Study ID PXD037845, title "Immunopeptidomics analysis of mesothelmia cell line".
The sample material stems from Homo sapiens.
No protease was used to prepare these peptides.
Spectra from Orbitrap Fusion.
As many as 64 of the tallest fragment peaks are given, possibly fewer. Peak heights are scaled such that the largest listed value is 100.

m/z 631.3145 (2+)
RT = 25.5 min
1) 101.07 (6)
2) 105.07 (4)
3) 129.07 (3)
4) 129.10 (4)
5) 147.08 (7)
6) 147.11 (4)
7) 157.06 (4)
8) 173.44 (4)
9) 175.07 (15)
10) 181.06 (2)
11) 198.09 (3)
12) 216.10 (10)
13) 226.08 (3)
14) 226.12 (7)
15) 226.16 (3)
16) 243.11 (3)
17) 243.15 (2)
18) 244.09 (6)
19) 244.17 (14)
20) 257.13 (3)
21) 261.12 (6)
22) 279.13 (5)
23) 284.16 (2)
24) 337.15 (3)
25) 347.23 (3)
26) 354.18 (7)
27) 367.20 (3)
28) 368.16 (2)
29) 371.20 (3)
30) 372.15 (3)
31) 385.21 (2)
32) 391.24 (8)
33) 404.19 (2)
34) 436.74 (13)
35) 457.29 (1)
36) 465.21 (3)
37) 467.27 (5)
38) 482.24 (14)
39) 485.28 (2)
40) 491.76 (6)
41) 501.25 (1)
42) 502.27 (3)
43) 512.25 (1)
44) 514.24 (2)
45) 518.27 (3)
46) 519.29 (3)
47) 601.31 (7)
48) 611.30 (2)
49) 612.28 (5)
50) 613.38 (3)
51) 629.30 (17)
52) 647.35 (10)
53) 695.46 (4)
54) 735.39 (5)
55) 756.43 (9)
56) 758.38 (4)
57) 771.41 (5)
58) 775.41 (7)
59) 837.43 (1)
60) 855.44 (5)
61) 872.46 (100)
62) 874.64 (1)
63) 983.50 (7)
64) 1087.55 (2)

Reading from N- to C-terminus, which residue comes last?
That is lysine (K).

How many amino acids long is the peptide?
Peptide length = 11 residues.

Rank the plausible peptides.
SSSQPQQQFPK (confident)

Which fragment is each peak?
129.10: y1-H2O, 147.08: a2, 147.11: y1, 157.06: b2-H2O, 175.07: b2, 198.09: internal-SQ-H2O, 216.10: internal-SQ, 226.12: internal-QP, 226.16: y2-H2O, 244.09: b3-H2O, 244.17: y2, 257.13: internal-QQ, 354.18: internal-QPQ, 372.15: b4-H2O, 391.24: y3, 404.19: internal-QQF, 436.74: y7²⁺, 482.24: internal-QPQQ, 501.25: internal-QQFP, 502.27: y4-NH3, 519.29: y4, 629.30: internal-PQQQF, 647.35: y5, 758.38: y6-NH3, 775.41: y6, 855.44: y7-NH3, 872.46: y7, 983.50: y8-NH3, 1087.55: y9

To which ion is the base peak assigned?
m/z 872.46 corresponds to y7, i.e. the last 7 residues (PQQQFPK), charge 1+.

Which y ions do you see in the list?
y1, y2, y3, y4, y5, y6, y7 and y9.

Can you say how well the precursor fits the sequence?
Computed m/z 631.3122, giving +3.6 ppm error.

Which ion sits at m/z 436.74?
The ion y7²⁺ accounts for m/z 436.74: the last 7 residues (PQQQFPK), charge 2+.